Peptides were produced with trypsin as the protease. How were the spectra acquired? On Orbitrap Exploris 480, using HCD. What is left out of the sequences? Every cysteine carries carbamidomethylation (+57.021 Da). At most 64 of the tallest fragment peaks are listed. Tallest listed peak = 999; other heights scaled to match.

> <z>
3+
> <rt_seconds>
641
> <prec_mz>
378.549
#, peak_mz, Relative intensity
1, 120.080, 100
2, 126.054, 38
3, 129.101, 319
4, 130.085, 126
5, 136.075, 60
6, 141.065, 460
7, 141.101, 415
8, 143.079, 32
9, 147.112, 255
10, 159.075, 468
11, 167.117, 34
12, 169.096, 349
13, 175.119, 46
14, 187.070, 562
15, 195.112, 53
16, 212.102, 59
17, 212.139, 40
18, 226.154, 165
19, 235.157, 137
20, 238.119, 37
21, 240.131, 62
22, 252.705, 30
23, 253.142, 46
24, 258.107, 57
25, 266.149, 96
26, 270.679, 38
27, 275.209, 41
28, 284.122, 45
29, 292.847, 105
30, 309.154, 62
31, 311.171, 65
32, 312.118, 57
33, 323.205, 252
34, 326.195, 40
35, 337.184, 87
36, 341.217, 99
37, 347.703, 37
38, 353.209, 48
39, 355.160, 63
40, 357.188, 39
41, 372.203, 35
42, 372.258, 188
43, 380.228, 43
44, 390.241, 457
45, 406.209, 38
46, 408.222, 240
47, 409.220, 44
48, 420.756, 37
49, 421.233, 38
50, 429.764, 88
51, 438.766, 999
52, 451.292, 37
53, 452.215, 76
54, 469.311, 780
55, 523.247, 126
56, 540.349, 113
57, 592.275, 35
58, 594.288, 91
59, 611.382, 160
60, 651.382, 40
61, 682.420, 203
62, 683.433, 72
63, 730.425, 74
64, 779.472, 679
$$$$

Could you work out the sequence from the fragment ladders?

The precursor ion (m/z 378.549, charge 3+) has a neutral mass of 1132.625 Da.

Series: y; read from: C-terminus; start: water plus a proton (19.018):
y1 147.112: +128.094 = K
y2 275.209: +128.097 = K
y3 372.258: +97.049 = P
y4 469.311: +97.053 = P
y5 540.349: +71.038 = A
y6 611.382: +71.033 = A
y7 682.420: +71.038 = A
y8 779.472: +97.052 = P
Spacing between the final y ion and MH+: 354.16 = unidentified residues

We read the b series from the N-terminus, starting from a proton (1.007):
b(n) 187.070: +186.063 = possibly W, or A + D, or E + G (order not shown)
b(n) 258.107: +71.037 = A
b(n) 355.160: +97.053 = P
b(n) 452.215: +97.055 = P
b(n) 523.247: +71.032 = A
b(n) 594.288: +71.041 = A

The steps fix [186.063 Da]APPAAAPPKK, where a mass stands for residues that they leave open.

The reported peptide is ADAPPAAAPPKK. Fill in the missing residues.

AD accounts for the 186.063 gap (calc. 186.064).
Whole peptide: calculated 1132.624 Da, measured 1132.625.

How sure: almost certain, 99%
Assigned peaks: y1-H2O at 129.101, y1-NH3 at 130.085, internal AP-CO at 141.101, internal AA at 143.079, y1 at 147.112, a2 at 159.075, internal PP-CO at 167.117, internal AP at 169.096, b2 at 187.070, internal PP at 195.112, internal PK at 226.154, y4++ at 235.157, internal PAA at 240.131, b3 at 258.107, internal APP at 266.149, y5++ at 270.679, y2 at 275.209, internal DAP at 284.122, y9+++ at 292.847, internal PAAA at 311.171, internal PPK at 323.205, internal APPA at 337.184, b4 at 355.160, y3 at 372.258, y8++ at 390.241, internal PPAAA at 408.222, y9++ at 438.766, b5 at 452.215, y4 at 469.311, b6 at 523.247, y5 at 540.349, b7 at 594.288, y6 at 611.382, y7 at 682.420, y8 at 779.472